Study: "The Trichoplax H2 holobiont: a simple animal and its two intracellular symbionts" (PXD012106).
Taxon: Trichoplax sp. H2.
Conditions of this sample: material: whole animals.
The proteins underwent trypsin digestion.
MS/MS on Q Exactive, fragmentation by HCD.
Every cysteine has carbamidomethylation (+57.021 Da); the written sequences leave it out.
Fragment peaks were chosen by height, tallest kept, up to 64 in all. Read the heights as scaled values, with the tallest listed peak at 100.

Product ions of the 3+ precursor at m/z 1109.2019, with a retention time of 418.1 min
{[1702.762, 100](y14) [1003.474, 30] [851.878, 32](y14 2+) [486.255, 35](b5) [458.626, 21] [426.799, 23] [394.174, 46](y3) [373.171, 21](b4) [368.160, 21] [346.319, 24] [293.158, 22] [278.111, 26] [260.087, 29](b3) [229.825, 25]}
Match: SDGLIFPTIANLYFAPFSDESLYIEQSCK
Match confidence: 60%
Measured neutral mass: 3324.584 Da